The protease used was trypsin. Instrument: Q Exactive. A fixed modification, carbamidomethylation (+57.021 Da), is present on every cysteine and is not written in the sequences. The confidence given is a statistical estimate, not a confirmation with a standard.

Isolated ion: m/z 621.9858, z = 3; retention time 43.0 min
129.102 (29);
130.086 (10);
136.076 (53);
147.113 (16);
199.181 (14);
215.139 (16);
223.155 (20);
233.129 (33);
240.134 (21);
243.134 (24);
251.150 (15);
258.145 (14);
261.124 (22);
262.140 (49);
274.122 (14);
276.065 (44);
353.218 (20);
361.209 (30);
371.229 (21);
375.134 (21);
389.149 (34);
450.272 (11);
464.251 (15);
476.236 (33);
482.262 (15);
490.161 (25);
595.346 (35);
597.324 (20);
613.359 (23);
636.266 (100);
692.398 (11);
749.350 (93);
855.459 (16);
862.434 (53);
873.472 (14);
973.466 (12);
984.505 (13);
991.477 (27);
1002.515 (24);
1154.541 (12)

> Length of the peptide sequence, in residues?
15 residues.

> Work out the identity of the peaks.
147.113 y1
262.140 y2
361.209 y3
476.236 y4
636.266 y5
749.350 y6
862.434 y7
991.477 y8
1154.541 y9
258.145 b2
371.229 b3
613.359 b5
873.472 b7
1002.515 b8
129.102 y1-H2O
130.086 y1-NH3
973.466 y8-H2O
240.134 b2-H2O
353.218 b3-H2O
482.262 b4-H2O
595.346 b5-H2O
692.398 b6-H2O
855.459 b7-H2O
984.505 b8-H2O
215.139 int LE-CO
233.129 int PY-CO
243.134 int LE
261.124 int PY
274.122 int LC
276.065 int CD
375.134 int CDV
389.149 int LCD
490.161 int CDVD
136.076 immonium Y

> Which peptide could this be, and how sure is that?
EKLELPYELLCDVDK (confidence 99%)

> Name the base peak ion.
The m/z 636.266 peak is y5, meaning the last 5 residues (CDVDK), charge 1+.

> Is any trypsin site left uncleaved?
Missed cleavages: 1; C-terminal to K2.

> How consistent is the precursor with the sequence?
The error is +1.1 ppm, given a calculated m/z of 621.9851.

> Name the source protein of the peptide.
Peroxiredoxin (PF3D7_1027300, Q8IJD0), residues 93 to 107.